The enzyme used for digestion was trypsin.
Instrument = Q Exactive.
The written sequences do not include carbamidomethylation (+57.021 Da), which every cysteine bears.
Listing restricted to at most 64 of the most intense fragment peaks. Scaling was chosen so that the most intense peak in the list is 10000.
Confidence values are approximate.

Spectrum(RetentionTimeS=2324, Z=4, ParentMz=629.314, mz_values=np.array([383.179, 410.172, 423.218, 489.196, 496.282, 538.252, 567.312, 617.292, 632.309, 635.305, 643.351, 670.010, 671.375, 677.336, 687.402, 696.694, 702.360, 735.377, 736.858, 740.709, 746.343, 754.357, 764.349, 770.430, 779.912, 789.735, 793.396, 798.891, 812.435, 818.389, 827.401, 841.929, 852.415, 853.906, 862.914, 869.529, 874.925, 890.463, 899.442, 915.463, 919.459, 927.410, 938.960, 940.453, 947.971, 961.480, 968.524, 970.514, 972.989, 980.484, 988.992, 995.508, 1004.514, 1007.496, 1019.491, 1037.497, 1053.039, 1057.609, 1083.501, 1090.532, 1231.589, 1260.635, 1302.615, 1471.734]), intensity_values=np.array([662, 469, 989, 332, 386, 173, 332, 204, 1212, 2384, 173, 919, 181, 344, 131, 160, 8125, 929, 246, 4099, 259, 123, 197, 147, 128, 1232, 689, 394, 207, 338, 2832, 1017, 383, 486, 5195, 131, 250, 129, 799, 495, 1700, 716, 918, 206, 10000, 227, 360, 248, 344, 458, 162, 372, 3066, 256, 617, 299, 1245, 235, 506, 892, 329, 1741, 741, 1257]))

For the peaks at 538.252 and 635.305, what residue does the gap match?
Between the peaks lies a gap of 97.053, matching proline (P), for which the residue mass is 97.053.

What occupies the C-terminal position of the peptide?
Lysine, i.e. K.

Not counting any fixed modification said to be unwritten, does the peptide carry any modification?
No, none.

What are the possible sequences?
FFDPLGLAGKNRDGVYEPDFEK - high

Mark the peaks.
y3 at 423.218 | y4 at 538.252 | y5 at 635.305 | y6 at 764.349 | y7 at 927.410 | y9 at 1083.501 | y13++ at 798.891 | y14++ at 827.401 | y15++ at 862.914 | y16++ at 919.459 | y17++ at 947.971 | y17+++ at 632.309 | y18++ at 1004.514 | y18+++ at 670.010 | y19++ at 1053.039 | y19+++ at 702.360 | y20+++ at 740.709 | y21+++ at 789.735 | b3 at 410.172 | b6 at 677.336 | b18++ at 988.992 | y5-H2O at 617.292 | y6-H2O at 746.343 | y14-H2O++ at 818.389 | y15-H2O++ at 853.906 | y17-H2O++ at 938.960 | y18-H2O++ at 995.508 | b14-NH3 at 1471.734 | b18-NH3++ at 980.484 | b19-H2O++ at 1037.497 | int EPDF at 489.196

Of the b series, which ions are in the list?
b3, b6 and b18.